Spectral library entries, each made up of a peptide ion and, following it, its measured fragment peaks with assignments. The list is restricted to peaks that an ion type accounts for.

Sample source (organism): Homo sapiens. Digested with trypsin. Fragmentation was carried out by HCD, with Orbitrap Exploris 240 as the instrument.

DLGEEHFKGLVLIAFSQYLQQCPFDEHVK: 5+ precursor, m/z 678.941
[120.081] 100 "imm(F)"
[136.075] 85 "imm(Y)"
[201.122] 73 "a2"
[216.100] 21 "SQ internal"
[229.116] 25 "b2"
[242.149] 16 "LQ internal"
[436.218] 38 "y7++"
[512.282] 17 "y4"
[606.774] 17 "y10-H2O++"
[607.269] 30 "y10-NH3++"
[613.311] 28 "b11++"
[627.316] 15 "y5"
[669.851] 55 "b12++"
[672.326] 14 "y11++"
[726.399] 38 "b13++"
[753.857] 25 "y12++"
[761.917] 48 "b14++"
[809.371] 17 "y13-NH3++"
[861.407] 19 "y14++"
[871.424] 95 "y7"
[974.441] 51 "y8"
[1085.461] 20 "y9-NH3"
[1102.504] 37 "y9"
[1230.557] 17 "y10"
Confidence: 99%